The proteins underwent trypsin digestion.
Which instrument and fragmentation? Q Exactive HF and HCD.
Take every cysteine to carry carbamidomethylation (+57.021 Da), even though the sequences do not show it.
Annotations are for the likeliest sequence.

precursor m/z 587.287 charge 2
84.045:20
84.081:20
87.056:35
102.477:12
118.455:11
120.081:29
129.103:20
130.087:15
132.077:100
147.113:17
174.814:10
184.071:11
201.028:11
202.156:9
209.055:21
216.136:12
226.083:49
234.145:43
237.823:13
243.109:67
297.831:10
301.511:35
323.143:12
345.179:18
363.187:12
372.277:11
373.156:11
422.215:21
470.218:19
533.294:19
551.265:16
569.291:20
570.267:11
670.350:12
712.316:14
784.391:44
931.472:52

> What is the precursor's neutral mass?
First m/z − 1.00728, then × 2: 1172.559 Da.

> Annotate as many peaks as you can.
imm. E-H2O at 84.05, imm. K-NH3 at 84.08, a(1) at 87.06, imm. F at 120.08, y(1)-H2O at 129.10, y(1)-NH3 at 130.09, y(1) at 147.11, y(2)-H2O at 216.14, b(2)-NH3 at 226.08, y(2) at 234.15, b(2) at 243.11, y(3)-H2O at 345.18, y(3) at 363.19, b(3)-NH3 at 373.16, y(5) at 533.29, y(6) at 670.35, b(7) at 712.32, y(8) at 784.39, y(9) at 931.47

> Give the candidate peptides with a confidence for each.
NQFGGHAVESK
How sure: 99%

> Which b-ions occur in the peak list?
b2 and b7.

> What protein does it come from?
Decarboxylating 6-phosphogluconate dehydrogenase (gnd, A0ABY6I8G8), residues 281 to 291.

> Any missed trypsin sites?
None were missed.